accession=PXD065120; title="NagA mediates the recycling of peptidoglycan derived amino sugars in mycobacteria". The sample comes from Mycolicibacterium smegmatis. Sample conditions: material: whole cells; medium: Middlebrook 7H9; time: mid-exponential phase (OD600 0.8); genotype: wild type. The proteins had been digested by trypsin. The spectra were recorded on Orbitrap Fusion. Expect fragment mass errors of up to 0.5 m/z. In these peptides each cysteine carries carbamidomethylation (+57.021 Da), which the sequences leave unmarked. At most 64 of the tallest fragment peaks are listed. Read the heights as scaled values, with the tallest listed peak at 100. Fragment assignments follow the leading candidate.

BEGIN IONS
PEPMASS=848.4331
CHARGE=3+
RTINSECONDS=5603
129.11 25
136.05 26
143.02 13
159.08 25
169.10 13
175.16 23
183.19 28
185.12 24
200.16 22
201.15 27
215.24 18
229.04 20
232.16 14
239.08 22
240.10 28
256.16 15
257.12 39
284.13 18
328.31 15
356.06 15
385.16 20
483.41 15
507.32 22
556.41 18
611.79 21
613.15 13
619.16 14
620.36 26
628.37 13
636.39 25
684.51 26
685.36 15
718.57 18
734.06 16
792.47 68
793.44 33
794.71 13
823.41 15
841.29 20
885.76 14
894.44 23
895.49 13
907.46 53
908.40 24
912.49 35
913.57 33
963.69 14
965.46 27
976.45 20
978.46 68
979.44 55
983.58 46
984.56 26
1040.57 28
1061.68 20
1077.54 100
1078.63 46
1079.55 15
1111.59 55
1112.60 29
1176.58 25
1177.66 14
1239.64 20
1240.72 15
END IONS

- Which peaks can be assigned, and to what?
  175.16 = y1 | 201.15 = a2 | 229.04 = b2 | 232.16 = y2 | 507.32 = y4 | 556.41 = b10^2+ | 620.36 = b11^2+ | 636.39 = y5 | 684.51 = b12^2+ | 734.06 = b13^2+ | 792.47 = y7 | 793.44 = y7 M+1 | 823.41 = b7-18 | 894.44 = b8-18 | 907.46 = y8 | 912.49 = b8 | 978.46 = y9 | 983.58 = b9 | 984.56 = b9 M+1 | 1077.54 = y10 | 1078.63 = y10 M+1 | 1111.59 = b10 | 1112.60 = b10 M+1 | 1176.58 = y11 | 1177.66 = y11 M+1 | 1239.64 = b11 | 1240.72 = b11 M+1

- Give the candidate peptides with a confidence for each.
  EVDIRDLAAQQQVVADGVEQFGR
Certainty: 99%
Close rivals: -

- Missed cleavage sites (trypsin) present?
  Yes: after R5 (1 in all).

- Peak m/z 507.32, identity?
  The peak at m/z 507.32 is assigned to y4, which represents the last 4 residues (QFGR), charge 1+.